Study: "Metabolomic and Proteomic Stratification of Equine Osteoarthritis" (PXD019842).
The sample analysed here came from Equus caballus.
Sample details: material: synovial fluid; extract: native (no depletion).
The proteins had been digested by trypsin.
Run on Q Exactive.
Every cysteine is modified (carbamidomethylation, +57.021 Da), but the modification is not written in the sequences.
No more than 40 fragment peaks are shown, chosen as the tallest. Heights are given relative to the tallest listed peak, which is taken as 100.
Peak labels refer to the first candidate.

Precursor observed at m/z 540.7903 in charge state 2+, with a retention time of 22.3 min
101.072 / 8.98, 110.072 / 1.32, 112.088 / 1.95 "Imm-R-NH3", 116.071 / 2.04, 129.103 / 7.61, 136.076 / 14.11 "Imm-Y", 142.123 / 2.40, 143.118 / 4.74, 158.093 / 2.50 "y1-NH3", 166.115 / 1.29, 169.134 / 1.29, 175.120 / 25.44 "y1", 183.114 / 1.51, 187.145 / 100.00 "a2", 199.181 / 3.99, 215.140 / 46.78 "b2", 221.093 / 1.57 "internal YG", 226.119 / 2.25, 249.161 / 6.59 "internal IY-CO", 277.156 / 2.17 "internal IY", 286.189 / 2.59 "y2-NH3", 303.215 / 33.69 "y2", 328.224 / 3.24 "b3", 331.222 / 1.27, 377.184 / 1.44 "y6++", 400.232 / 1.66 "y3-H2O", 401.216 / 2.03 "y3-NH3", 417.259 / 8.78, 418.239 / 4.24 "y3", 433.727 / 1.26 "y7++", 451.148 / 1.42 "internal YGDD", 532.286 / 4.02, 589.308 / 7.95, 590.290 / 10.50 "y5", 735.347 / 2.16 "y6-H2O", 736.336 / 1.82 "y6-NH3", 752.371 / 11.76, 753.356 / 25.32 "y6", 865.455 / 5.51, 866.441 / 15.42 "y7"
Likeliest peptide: TLIYGDDKR (99%)
Mods: none
Molecular formula: C47H77N13O16
Monoisotopic mass: 1079.5611 Da
Precursor error: +4.6 ppm
Explained intensity: 80%
Backbone bonds with an ion: 6 of 8
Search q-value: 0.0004
Measured neutral mass: 1079.566 Da
Order not fixed by the main ion series: T1-L2, G5-D6